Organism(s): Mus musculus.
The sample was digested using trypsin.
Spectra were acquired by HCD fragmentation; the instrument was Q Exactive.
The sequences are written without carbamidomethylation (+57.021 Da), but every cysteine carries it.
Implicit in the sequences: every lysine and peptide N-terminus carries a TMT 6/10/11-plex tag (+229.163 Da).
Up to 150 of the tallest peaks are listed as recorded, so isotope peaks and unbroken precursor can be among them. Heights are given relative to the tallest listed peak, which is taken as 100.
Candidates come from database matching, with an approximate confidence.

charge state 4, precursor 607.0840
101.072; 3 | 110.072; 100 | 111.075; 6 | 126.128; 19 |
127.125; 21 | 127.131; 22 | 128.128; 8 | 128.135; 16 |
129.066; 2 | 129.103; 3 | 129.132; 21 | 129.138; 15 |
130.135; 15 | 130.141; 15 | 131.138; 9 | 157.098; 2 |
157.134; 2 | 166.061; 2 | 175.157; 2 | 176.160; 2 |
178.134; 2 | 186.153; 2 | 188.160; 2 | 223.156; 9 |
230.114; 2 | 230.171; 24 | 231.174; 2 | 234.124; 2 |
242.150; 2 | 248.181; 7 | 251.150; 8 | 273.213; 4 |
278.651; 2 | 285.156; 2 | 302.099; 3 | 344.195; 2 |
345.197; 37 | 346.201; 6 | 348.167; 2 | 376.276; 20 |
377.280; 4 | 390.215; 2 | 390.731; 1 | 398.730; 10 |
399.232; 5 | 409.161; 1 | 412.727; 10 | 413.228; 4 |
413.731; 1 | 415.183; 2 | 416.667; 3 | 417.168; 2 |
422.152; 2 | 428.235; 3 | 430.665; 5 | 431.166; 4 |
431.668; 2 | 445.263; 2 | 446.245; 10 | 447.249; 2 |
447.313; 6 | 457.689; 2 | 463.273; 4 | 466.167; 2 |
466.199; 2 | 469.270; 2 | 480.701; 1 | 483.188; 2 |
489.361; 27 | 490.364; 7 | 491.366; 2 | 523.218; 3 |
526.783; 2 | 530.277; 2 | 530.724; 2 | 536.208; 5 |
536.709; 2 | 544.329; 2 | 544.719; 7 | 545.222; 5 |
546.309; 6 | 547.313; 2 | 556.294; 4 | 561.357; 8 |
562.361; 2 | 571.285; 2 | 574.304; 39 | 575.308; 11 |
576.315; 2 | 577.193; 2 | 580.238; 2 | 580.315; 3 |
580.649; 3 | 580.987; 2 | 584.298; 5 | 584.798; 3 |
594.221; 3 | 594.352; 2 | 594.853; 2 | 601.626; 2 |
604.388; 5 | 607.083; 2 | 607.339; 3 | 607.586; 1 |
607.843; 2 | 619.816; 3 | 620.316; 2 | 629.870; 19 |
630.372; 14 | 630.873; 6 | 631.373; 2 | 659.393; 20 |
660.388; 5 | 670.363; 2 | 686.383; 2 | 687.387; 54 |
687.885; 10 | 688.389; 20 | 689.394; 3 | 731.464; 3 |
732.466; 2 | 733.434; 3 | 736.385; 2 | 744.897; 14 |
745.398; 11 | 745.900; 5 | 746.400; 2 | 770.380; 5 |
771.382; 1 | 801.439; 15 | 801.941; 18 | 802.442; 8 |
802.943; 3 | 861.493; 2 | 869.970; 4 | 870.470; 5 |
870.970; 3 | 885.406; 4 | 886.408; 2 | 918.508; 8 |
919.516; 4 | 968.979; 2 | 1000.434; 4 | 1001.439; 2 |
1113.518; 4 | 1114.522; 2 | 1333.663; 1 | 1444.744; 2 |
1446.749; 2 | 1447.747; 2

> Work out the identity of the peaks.
376.28 is y1; 489.36 is y2; 604.39 is y3; 733.43 is y4; 861.49 is y5; 918.51 is y6; 594.35 is y8 2+; 629.87 is y9 2+; 744.90 is y11 2+; 801.44 is y12 2+; 869.97 is y13 2+; 580.32 is y13 3+; 345.20 is b1; 446.25 is b2; 574.30 is b3; 687.39 is b4; 412.73 is b5 2+; 469.27 is b6 2+; 526.78 is b7 2+; 584.30 is b8 2+; 619.82 is b9 2+; 968.98 is b15 2+; 736.39 is y11-NH3 2+; 428.24 is b2-H2O; 556.29 is b3-H2O; 670.36 is b4-NH3; 546.31 is a3; 659.39 is a4; 607.08 is prec 4+; 223.16 is int LH-CO; 230.11 is int TQ; 242.15 is int QL; 251.15 is int LH; 302.10 is int DDA; 415.18 is int LDDA; 101.07 is immonium Q; 110.07 is immonium H; 230.17 is tag ion; 126.13 is reporter ion; 127.13 is reporter ion; 127.13 is reporter ion; 128.13 is reporter ion; 128.14 is reporter ion; 129.13 is reporter ion; 129.14 is reporter ion; 130.14 is reporter ion; 130.14 is reporter ion; 131.14 is reporter ion; 111.08 is immonium H M+1; 231.17 is tag ion M+1; 346.20 is b1 M+1; 377.28 is y1 M+1; 413.23 is b5 2+ M+1; 413.73 is b5 2+ M+2; 447.25 is b2 M+1; 490.36 is y2 M+1; 491.37 is y2 M+2; 547.31 is a3 M+1; 575.31 is b3 M+1; 576.32 is b3 M+2; 580.65 is y13 3+ M+1; 580.99 is y13 3+ M+2; 584.80 is b8 2+ M+1; 594.85 is y8 2+ M+1; 607.34 is prec 4+ M+1; 607.59 is prec 4+ M+2; 607.84 is prec 4+ M+3; 620.32 is b9 2+ M+1; 630.37 is y9 2+ M+1; 630.87 is y9 2+ M+2; 631.37 is y9 2+ M+3; 688.39 is b4 M+1; 689.39 is b4 M+2; 745.40 is y11 2+ M+1; 745.90 is y11 2+ M+2; 746.40 is y11 2+ M+3; 801.94 is y12 2+ M+1; 802.44 is y12 2+ M+2; 802.94 is y12 2+ M+3; 870.47 is y13 2+ M+1; 870.97 is y13 2+ M+2; 919.52 is y6 M+1

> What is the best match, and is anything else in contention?
DTQLHLDDALRGQEDLK (0.99)

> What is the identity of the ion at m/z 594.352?
That's y8 2+ at m/z 594.352, in other words the last 8 residues (LRGQEDLK), charge 2+.

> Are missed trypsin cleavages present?
1; cleavage was missed after R11.

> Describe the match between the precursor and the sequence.
Calculated m/z: 607.0826; error: +2.2 ppm.

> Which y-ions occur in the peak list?
y1, y2, y3, y4, y5, y6, y8, y9, y11, y12 and y13.